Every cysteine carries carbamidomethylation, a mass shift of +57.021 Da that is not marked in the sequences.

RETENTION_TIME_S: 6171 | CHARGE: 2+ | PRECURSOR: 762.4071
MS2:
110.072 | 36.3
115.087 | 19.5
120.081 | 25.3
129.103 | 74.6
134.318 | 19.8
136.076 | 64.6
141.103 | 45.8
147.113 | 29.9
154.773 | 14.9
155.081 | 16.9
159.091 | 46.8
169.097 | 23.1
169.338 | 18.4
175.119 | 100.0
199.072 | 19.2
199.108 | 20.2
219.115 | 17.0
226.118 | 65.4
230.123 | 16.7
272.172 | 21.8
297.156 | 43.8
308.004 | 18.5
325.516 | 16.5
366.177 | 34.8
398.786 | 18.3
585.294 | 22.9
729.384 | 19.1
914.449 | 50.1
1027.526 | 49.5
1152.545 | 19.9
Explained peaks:
- 175.119: y1
- 914.449: y10
- 1027.526: y11
- 169.097: b2
- 226.118: b3
- 297.156: b4
- 366.177: b5-H2O
- 141.103: a2
- 155.081: GP internal
Candidates, best first:
  PAGASIIGAGPPGTAMR (prob. 90%)
Modified residues: none
Formula: C65H110N20O20S
Precursor error: +4.6 ppm
Intensity explained: 43%
Bond coverage: 6 of 16
Species: Chlamydomonas reinhardtii
Residues the ladder does not order: P1-A2, S5-I6, G8-M16

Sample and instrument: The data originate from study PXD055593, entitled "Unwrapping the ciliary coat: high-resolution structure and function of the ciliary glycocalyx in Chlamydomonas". The sample comes from Chlamydomonas reinhardtii. The digesting enzyme was trypsin. Instrument: Q Exactive HF, HCD.